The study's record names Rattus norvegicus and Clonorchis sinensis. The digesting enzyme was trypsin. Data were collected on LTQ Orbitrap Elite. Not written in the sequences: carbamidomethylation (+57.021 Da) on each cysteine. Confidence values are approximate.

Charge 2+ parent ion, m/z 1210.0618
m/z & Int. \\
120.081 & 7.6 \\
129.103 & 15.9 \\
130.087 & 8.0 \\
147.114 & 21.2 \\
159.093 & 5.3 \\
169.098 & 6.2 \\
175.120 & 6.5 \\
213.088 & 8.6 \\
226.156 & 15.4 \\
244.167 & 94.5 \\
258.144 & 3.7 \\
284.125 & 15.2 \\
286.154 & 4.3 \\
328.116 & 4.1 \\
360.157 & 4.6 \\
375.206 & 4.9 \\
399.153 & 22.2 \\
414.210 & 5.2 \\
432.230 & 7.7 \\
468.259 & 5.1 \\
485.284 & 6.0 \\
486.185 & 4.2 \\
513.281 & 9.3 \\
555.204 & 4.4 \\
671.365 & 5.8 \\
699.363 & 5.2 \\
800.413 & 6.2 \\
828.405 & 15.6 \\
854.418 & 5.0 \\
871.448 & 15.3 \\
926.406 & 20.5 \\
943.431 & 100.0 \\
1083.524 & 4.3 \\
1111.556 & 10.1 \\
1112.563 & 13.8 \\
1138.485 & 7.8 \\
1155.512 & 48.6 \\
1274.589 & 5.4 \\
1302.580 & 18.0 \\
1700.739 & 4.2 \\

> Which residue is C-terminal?
It is lysine (K).

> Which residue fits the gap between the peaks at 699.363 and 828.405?
They sit 129.042 apart, and that matches glutamate (E) (residue mass 129.043).

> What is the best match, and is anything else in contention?
REGAVWEDPDFPADDSSIGMPK
Conf.: 0.99
Could also be: none found

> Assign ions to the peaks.
m/z 943.431: b8
m/z 244.167: y2
m/z 1155.512: b10
m/z 399.153: internal PADD
m/z 147.114: y1
m/z 926.406: b8-NH3
m/z 1302.580: b11
m/z 129.103: y1-H2O
m/z 828.405: b7
m/z 226.156: y2-H2O
m/z 284.125: internal PAD
m/z 513.281: b5
m/z 213.088: internal DP
m/z 130.087: y1-NH3
m/z 1138.485: b10-NH3
m/z 432.230: y4
m/z 120.081: Imm-F
m/z 800.413: a7
m/z 169.098: internal PA
m/z 485.284: a5
m/z 671.365: a6
m/z 1274.589: a11
m/z 159.093: Imm-W
m/z 699.363: b6
m/z 414.210: b4
m/z 375.206: y3
m/z 360.157: internal PDF
m/z 286.154: b2
m/z 486.185: internal PADDS
m/z 1700.739: b15
m/z 328.116: internal DPD
m/z 258.144: internal SIG

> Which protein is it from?
Calpain, variant 2 (CSKR_111156, A0A8T1MXU0, Clonorchis sinensis), residues 106 to 127; it is shared, with other genes numbering 1.

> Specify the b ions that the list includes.
b2, b4, b5, b6, b7, b8, b10, b11 and b15.